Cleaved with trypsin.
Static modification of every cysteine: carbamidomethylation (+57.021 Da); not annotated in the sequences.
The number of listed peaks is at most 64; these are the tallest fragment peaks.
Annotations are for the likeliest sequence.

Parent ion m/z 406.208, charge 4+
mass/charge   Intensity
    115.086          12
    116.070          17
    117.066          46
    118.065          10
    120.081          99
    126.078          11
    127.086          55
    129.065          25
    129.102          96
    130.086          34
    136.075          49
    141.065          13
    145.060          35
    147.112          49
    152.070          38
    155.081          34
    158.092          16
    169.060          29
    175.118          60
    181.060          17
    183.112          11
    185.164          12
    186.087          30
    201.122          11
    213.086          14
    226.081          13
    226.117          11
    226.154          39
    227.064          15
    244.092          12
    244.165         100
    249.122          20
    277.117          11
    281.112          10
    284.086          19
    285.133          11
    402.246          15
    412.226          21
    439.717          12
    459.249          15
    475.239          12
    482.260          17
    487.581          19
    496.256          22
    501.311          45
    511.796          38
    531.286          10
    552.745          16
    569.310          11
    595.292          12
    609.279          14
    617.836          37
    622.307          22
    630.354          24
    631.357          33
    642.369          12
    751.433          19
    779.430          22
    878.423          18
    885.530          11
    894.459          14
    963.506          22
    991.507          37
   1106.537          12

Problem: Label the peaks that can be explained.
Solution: 117.066 a2, 120.081 immonium F, 129.102 y1-H2O, 130.086 y1-NH3, 145.060 b2, 147.112 y1, 226.117 internal PAG, 226.154 y2-H2O, 244.165 y2, 412.226 y11+++, 511.796 y9++, 569.310 y10++, 617.836 y11++, 885.530 y8

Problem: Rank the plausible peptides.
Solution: SGQDPDHFRPAGLPK
Reliability: 99%
Runners-up: none in contention